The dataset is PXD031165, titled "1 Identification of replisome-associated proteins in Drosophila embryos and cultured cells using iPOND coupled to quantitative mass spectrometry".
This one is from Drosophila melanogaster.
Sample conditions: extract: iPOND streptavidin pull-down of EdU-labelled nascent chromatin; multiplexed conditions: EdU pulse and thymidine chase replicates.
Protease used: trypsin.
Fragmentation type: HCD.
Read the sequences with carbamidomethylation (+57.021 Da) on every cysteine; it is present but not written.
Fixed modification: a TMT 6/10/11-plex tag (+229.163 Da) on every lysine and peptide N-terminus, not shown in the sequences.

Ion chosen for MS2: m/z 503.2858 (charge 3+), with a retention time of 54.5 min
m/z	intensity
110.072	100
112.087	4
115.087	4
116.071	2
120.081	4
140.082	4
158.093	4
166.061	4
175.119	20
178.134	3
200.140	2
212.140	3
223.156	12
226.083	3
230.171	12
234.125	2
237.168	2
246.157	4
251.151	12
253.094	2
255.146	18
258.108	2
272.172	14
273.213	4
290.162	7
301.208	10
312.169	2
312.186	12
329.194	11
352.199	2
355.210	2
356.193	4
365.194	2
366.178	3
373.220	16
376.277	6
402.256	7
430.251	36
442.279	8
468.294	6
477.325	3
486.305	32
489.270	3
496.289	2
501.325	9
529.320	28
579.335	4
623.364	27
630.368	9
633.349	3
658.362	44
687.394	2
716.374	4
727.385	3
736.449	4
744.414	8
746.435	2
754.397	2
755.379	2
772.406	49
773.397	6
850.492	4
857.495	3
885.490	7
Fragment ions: {"y(1) +R": 175.12, "y(2) +P": 272.17, "y(3) +T": 373.22, "y(4) +I": 486.31, "y(5) +H": 623.36, "y(5)^2+": 312.19, "y(6) +I": 736.45, "y(7) +N": 850.49, "b(1) +A": 301.21, "b(2) +E": 430.25, "b(3) +V": 529.32, "b(4) +E": 658.36, "b(5) +N": 772.41, "b(6) +I": 885.49, "y(1)-NH3": 158.09, "y(2)-NH3": 255.15, "y(3)-H2O": 355.21, "y(3)-NH3": 356.19, "y(4)-H2O": 468.29, "b(5)-H2O": 754.40, "b(5)-NH3": 755.38, "a(1)": 273.21, "a(2)": 402.26, "a(3)": 501.33, "a(4)": 630.37, "a(5)": 744.41, "a(6)": 857.50, "int. IH-CO": 223.16, "int. IH": 251.15, "int. HIT": 352.20, "int. NIH": 365.19, "imm H": 110.07, "imm R-NH3": 112.09, "whole tag": 230.17}
Matches:
1. AEVENIHITPR, high, 99%
Precursor error: -0.1 ppm
Order not fixed by the main ion series: none